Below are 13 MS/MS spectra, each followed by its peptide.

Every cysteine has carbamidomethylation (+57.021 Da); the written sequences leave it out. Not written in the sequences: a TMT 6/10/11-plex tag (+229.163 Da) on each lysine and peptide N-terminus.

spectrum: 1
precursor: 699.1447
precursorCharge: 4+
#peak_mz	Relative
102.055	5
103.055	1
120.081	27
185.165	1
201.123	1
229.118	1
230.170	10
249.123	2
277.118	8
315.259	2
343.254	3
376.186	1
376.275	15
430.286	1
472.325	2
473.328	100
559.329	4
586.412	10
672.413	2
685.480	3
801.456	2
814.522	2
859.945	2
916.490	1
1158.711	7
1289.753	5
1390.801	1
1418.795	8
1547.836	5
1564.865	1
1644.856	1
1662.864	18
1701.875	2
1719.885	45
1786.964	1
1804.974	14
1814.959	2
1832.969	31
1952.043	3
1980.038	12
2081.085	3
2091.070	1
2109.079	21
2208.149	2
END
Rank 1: ISEIEKMEEDGLFEVLPK
Est. probability: 99%
Other contenders: none in contention
Peak annotations:
102.055 immonium E
120.081 immonium F
201.123 internal-EV-CO
229.118 internal-EV
230.170 intact tag
249.123 internal-FE-CO
277.118 internal-FE
315.259 a1
343.254 b1
376.186 internal-FEV
376.275 y1
430.286 b2
473.328 y2
559.329 b3
586.412 y3
672.413 b4
685.480 y4
801.456 b5
814.522 y5
1158.711 b6
1289.753 b7
1390.801 a8
1418.795 b8
1547.836 b9
1644.856 b10-H2O
1662.864 b10
1701.875 b11-H2O
1719.885 b11
1804.974 a12
1814.959 b12-H2O
1832.969 b12
1952.043 a13
1980.038 b13
2081.085 a14
2091.070 b14-H2O
2109.079 b14
2208.149 b15

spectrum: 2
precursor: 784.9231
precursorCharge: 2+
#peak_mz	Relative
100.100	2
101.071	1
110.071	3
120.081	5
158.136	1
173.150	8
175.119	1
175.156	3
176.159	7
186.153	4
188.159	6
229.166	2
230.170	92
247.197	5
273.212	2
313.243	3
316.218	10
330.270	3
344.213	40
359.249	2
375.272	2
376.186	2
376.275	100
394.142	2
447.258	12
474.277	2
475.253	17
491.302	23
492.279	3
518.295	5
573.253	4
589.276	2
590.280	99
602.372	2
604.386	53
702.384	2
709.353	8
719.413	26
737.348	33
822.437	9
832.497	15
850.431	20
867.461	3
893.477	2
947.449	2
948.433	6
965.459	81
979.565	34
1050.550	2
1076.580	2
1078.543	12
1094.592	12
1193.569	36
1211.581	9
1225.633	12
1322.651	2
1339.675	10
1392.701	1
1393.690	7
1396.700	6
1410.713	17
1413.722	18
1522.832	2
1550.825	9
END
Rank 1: NMDFLDIDK
Est. probability: 99%
Other contenders: none in contention
Peak annotations:
120.081 immonium F
230.170 intact tag
316.218 a1
344.213 b1
359.249 y1-NH3
376.186 internal-DFL
376.275 y1
394.142 internal-MDF
447.258 a2
474.277 y2-NH3
475.253 b2
491.302 y2
573.253 b3-NH3
590.280 b3
604.386 y3
702.384 y4-NH3
709.353 a4
719.413 y4
737.348 b4
822.437 a5
832.497 y5
850.431 b5
947.449 b6-H2O
948.433 b6-NH3
965.459 b6
979.565 y6
1050.550 a7
1076.580 y7-H2O
1078.543 b7
1094.592 y7
1193.569 b8
1225.633 y8

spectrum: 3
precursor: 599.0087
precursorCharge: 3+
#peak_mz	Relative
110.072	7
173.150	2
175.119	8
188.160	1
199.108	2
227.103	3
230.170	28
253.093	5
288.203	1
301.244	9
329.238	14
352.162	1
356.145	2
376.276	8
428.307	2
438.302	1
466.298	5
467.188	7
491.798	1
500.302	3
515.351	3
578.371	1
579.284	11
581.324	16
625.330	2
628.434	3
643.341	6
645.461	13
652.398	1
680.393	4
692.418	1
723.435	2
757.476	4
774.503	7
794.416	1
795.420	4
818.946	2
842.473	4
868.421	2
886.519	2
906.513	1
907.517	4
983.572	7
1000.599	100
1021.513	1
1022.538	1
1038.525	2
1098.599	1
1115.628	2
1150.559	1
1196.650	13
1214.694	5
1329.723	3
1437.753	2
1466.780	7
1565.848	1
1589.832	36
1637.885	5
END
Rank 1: VHDVDPEELRK
Est. probability: 99%
Other contenders: none in contention
Peak annotations:
110.072 immonium H
199.108 internal-PE-CO
227.103 internal-PE
230.170 intact tag
253.093 internal-HD
301.244 a1
329.238 b1
352.162 internal-HDV
356.145 internal-PEE
376.276 y1
438.302 a2
466.298 b2
467.188 internal-HDVD
491.798 y6-H2O++
515.351 y2-NH3
581.324 b3
625.330 internal-PEELR
628.434 y3-NH3
645.461 y3
652.398 a4
680.393 b4
757.476 y4-NH3
774.503 y4
795.420 b5
886.519 y5-NH3
983.572 y6-NH3
1000.599 y6
1021.513 b7
1098.599 y7-NH3
1115.628 y7
1150.559 b8
1214.694 y8
1329.723 y9
1466.780 y10

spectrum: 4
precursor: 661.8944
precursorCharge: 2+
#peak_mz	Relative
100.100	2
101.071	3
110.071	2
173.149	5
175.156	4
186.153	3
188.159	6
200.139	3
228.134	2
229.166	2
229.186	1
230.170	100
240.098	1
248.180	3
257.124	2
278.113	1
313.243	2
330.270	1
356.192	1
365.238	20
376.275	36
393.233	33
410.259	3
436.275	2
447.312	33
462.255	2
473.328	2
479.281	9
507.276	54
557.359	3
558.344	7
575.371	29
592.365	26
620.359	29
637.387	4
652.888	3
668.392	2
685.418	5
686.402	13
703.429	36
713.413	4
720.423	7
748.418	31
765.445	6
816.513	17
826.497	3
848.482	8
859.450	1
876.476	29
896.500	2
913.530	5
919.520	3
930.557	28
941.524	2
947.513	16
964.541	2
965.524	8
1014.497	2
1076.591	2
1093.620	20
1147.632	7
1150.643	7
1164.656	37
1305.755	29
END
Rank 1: YNIQQAK
Est. probability: 99%
Other contenders: none in contention
Peak annotations:
101.071 immonium Q
200.139 internal-NI-CO
228.134 internal-NI
230.170 intact tag
257.124 internal-QQ
356.192 internal-NIQ
365.238 a1
376.275 y1
393.233 b1
447.312 y2
479.281 a2
507.276 b2
557.359 y3-H2O
558.344 y3-NH3
575.371 y3
592.365 a3
620.359 b3
652.888 precursor-H2O++
685.418 y4-H2O
686.402 y4-NH3
703.429 y4
720.423 a4
748.418 b4
816.513 y5
848.482 a5
859.450 b5-NH3
876.476 b5
913.530 y6-NH3
919.520 a6
930.557 y6
947.513 b6

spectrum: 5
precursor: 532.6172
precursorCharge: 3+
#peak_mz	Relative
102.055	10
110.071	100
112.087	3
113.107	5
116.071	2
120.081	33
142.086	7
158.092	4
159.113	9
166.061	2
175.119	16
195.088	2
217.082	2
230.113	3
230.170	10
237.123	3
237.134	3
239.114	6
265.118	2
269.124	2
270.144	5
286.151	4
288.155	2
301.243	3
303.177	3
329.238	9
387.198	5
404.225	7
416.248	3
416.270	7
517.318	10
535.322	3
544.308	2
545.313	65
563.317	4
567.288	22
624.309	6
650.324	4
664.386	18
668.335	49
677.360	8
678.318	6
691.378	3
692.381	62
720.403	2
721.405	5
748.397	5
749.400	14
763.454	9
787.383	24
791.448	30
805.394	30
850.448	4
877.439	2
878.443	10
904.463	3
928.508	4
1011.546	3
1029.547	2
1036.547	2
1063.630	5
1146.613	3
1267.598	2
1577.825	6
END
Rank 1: VSEFVHTYTQR
Est. probability: 99%
Other contenders: none in contention
Peak annotations:
102.055 immonium E
110.071 immonium H
112.087 immonium R-NH3
120.081 immonium F
158.092 y1-NH3
175.119 y1
217.082 internal-SE
230.113 internal-TQ
230.170 intact tag
237.123 internal-TY-CO
237.134 internal-VH
239.114 internal-HT
265.118 internal-TY
286.151 y2-NH3
301.243 a1
303.177 y2
329.238 b1
387.198 y3-NH3
404.225 y3
416.270 b2
517.318 a3
545.313 b3
567.288 y4
650.324 y5-H2O
664.386 a4
668.335 y5
692.381 b4
763.454 a5
787.383 y6-H2O
791.448 b5
805.394 y6
904.463 y7
928.508 b6
1011.546 b7-H2O
1029.547 b7
1267.598 y10

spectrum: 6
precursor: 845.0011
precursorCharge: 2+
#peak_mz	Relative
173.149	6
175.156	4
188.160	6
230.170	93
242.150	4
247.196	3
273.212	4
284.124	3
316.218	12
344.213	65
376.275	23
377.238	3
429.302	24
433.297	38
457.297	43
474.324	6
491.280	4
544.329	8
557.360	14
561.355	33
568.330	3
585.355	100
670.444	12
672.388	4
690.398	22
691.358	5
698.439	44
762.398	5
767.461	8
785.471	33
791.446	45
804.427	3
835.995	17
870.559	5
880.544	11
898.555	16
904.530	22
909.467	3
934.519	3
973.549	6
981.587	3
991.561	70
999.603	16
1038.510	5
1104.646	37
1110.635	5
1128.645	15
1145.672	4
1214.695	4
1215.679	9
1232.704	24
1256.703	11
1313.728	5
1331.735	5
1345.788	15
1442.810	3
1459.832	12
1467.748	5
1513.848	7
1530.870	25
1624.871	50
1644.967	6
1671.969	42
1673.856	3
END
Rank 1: NLQISLTEQGK
Est. probability: 99%
Other contenders: none in contention
Peak annotations:
230.170 intact tag
242.150 internal-LQ
316.218 a1
344.213 b1
376.275 y1
429.302 a2
433.297 y2
457.297 b2
544.329 y3-NH3
557.360 a3
561.355 y3
568.330 b3-NH3
585.355 b3
670.444 a4
672.388 y4-H2O
690.398 y4
698.439 b4
767.461 b5-H2O
785.471 b5
791.446 y5
835.995 precursor-H2O++
870.559 a6
880.544 b6-H2O
898.555 b6
904.530 y6
973.549 y7-H2O
981.587 b7-H2O
991.561 y7
999.603 b7
1104.646 y8
1110.635 b8-H2O
1128.645 b8
1214.695 y9-H2O
1215.679 y9-NH3
1232.704 y9
1256.703 b9
1313.728 b10
1345.788 y10

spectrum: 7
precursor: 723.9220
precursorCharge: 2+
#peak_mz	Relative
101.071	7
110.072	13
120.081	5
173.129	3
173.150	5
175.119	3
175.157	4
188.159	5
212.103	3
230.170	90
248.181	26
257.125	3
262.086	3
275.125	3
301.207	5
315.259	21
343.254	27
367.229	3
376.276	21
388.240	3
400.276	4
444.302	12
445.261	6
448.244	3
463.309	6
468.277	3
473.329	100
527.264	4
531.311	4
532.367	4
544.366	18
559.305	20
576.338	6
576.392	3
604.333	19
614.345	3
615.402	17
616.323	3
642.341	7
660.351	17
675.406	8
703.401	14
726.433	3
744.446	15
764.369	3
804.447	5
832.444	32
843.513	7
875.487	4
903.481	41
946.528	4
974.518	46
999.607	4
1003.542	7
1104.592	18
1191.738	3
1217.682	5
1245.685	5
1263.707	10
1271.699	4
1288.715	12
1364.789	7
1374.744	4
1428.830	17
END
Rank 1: ITCVEAAPK
Est. probability: 95%
Other contenders: none in contention
Peak annotations:
230.170 intact tag
262.086 internal-TC
315.259 a1
343.254 b1
376.276 y1
444.302 b2
473.329 y2
544.366 y3
576.338 a3
604.333 b3
615.402 y4
675.406 a4
703.401 b4
726.433 y5-H2O
744.446 y5
804.447 a5
832.444 b5
843.513 y6
875.487 a6
903.481 b6
946.528 a7
974.518 b7
1003.542 y7
1104.592 y8

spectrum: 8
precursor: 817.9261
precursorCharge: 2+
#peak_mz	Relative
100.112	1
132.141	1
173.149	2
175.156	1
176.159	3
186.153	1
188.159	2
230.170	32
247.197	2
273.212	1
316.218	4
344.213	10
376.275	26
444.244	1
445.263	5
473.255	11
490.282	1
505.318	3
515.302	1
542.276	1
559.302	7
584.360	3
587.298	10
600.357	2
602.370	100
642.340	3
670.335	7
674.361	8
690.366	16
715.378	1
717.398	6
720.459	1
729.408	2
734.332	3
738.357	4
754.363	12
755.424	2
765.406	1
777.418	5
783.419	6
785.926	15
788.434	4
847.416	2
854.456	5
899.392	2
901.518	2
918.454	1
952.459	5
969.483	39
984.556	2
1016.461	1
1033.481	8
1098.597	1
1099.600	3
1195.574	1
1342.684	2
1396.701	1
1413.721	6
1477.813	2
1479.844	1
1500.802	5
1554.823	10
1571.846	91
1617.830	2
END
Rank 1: NENM[+15.9949]LADPEK
Est. probability: 99%
Other contenders: none in contention
Peak annotations:
230.170 intact tag
316.218 a1
344.213 b1
376.275 y1
445.263 a2
473.255 b2
505.318 y2
559.302 a3
584.360 y3-H2O
587.298 b3
602.370 y3
670.335 b4-CH4SO
717.398 y4
734.332 b4
783.419 b5-CH4SO
785.926 precursor-CH4SO++
788.434 y5
847.416 b5
854.456 b6-CH4SO
901.518 y6
918.454 b6
969.483 b7-CH4SO
984.556 y7-CH4SO
1016.461 b7-NH3
1033.481 b7
1098.597 y8-CH4SO
1195.574 b9-CH4SO

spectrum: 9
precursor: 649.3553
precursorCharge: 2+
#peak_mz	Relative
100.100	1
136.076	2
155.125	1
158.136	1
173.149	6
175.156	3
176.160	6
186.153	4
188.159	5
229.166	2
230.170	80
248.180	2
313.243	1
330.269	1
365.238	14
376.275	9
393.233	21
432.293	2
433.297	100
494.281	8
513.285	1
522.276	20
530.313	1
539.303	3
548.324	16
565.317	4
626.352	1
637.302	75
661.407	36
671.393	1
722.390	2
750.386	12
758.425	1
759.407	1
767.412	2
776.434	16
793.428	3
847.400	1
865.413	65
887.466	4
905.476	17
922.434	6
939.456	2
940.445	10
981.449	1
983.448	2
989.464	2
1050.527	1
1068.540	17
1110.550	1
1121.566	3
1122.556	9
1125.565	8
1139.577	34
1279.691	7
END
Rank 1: YEDLDGK
Est. probability: 99%
Other contenders: none in contention
Peak annotations:
136.076 immonium Y
230.170 intact tag
365.238 a1
376.275 y1
393.233 b1
433.297 y2
494.281 a2
522.276 b2
530.313 y3-H2O
548.324 y3
637.302 b3
661.407 y4
722.390 a4
750.386 b4
758.425 y5-H2O
759.407 y5-NH3
776.434 y5
847.400 b5-H2O
865.413 b5
887.466 y6-H2O
905.476 y6
922.434 b6

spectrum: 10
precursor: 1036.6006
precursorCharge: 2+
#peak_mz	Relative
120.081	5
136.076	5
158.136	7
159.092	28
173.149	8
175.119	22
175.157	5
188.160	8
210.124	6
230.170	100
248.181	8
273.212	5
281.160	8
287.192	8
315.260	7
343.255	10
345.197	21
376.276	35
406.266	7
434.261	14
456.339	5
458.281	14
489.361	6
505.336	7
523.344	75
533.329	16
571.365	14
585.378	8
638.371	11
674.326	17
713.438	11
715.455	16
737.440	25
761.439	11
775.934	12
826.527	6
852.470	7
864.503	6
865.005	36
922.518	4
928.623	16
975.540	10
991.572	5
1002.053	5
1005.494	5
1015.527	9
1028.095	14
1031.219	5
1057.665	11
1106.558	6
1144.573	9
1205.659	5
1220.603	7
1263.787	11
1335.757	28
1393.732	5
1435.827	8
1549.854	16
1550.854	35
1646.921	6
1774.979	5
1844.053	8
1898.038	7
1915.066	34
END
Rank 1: DLLKEYDVDFK
Est. probability: 99%
Other contenders: none in contention
Peak annotations:
120.081 immonium F
136.076 immonium Y
230.170 intact tag
345.197 b1
376.276 y1
458.281 b2
505.336 y2-H2O
523.344 y2
571.365 b3
638.371 y3
737.440 y4
852.470 y5
864.503 y10++
928.623 b4
1015.527 y6
1057.665 b5
1144.573 y7
1335.757 b7
1549.854 b9

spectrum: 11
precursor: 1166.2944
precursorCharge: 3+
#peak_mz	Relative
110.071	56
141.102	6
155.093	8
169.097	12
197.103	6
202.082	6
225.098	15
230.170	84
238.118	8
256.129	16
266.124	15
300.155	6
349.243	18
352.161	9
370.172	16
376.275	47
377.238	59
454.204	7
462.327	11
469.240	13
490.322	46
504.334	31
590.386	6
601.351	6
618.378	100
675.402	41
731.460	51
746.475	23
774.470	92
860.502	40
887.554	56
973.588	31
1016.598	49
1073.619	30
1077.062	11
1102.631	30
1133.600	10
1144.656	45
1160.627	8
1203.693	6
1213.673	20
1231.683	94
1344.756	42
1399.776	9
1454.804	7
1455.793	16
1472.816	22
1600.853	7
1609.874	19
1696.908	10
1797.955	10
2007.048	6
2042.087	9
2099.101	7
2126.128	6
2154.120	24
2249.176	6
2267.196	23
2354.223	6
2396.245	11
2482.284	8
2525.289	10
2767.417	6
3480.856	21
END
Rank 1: FIQGVIEGASPASNVTSHQLEELELNQK
Est. probability: 99%
Other contenders: none in contention
Peak annotations:
110.071 immonium H
141.102 internal-PA-CO
169.097 internal-PA
197.103 internal-SH-CO
202.082 internal-SN
225.098 internal-SH
230.170 intact tag
238.118 internal-ASP-H2O
256.129 internal-ASP
266.124 internal-HQ
300.155 internal-IEG
349.243 a1
370.172 internal-PASN
376.275 y1
377.238 b1
454.204 internal-TSHQ
462.327 a2
469.240 internal-PASNV
490.322 b2
504.334 y2
590.386 a3
601.351 b3-NH3
618.378 b3
675.402 b4
731.460 y4
746.475 a5
774.470 b5
860.502 y5
887.554 b6
973.588 y6
1016.598 b7
1073.619 b8
1077.062 b19++
1102.631 y7
1133.600 b20++
1144.656 b9
1160.627 precursor-NH3+++
1203.693 a10
1213.673 b10-H2O
1231.683 b10
1344.756 y9
1399.776 b12
1454.804 y10-H2O
1455.793 y10-NH3
1472.816 y10
1600.853 b14
1609.874 y11
1696.908 y12
1797.955 y13
2007.048 b18-H2O
2249.176 b20-NH3

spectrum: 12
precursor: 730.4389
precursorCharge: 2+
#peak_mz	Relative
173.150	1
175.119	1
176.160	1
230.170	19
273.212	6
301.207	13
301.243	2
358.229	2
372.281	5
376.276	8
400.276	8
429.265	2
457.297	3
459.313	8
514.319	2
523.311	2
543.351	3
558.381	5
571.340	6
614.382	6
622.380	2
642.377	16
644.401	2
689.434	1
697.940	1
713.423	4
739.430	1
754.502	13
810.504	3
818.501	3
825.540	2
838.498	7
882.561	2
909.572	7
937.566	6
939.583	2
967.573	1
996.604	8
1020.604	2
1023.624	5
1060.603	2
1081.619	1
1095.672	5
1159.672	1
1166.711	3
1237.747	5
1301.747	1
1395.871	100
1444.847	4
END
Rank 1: AVGGGAPVVM[+15.9949]K
Est. probability: 99%
Other contenders: none in contention
Peak annotations:
230.170 intact tag
273.212 a1
301.207 b1
372.281 a2
376.276 y1
400.276 b2
457.297 b3
459.313 y2-CH4SO
514.319 b4
523.311 y2
558.381 y3-CH4SO
571.340 b5
614.382 a6
622.380 y3
642.377 b6
739.430 b7
754.502 y5-CH4SO
810.504 a8
818.501 y5
825.540 y6-CH4SO
838.498 b8
882.561 y7-CH4SO
909.572 a9
937.566 b9
939.583 y8-CH4SO
996.604 y9-CH4SO
1020.604 b10-CH4SO
1060.603 y9
1095.672 y10-CH4SO
1159.672 y10

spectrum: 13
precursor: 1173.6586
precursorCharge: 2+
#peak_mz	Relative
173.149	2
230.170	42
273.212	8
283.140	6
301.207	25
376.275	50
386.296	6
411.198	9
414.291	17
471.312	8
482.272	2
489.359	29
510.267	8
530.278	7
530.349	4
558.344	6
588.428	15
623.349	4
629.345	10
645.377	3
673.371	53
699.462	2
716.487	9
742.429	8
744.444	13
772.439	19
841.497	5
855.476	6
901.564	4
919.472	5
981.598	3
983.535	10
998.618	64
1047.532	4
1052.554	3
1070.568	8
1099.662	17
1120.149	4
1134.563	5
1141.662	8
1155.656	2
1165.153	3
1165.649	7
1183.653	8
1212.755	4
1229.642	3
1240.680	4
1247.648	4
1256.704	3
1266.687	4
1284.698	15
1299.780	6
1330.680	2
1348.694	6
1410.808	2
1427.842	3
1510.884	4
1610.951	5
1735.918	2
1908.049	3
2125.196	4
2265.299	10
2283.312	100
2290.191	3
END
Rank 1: ALGSDVM[+15.9949]QSLTPGQQVIK
Est. probability: 99%
Other contenders: none in contention
Peak annotations:
230.170 intact tag
273.212 a1
283.140 internal-PGQ
301.207 b1
376.275 y1
386.296 a2
411.198 internal-PGQQ
414.291 b2
471.312 b3
489.359 y2
510.267 internal-PGQQV
530.349 a4
558.344 b4
588.428 y3
623.349 internal-PGQQVI
645.377 a5
673.371 b5
699.462 y4-NH3
716.487 y4
744.444 a6
772.439 b6
855.476 b7-CH4SO
901.564 y6
919.472 b7
981.598 y7-NH3
983.535 b8-CH4SO
998.618 y7
1047.532 b8
1070.568 b9-CH4SO
1099.662 y8
1134.563 b9
1141.662 precursor-CH4SO++
1165.153 precursor-NH3++
1165.649 precursor-NH3++ 13C
1183.653 b10-CH4SO
1212.755 y9
1229.642 b10-H2O
1247.648 b10
1284.698 b11-CH4SO
1299.780 y10
1330.680 b11-H2O
1348.694 b11
1410.808 y11-NH3
1427.842 y11
1510.884 y12-CH4SO

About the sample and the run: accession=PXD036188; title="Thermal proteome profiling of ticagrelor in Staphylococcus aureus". The material is from Staphylococcus aureus. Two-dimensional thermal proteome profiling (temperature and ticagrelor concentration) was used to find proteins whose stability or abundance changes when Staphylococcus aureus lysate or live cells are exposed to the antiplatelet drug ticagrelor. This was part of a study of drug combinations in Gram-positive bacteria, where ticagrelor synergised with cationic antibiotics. Enzyme used for proteolysis: trypsin. The experiment used Q Exactive as its mass spectrometer.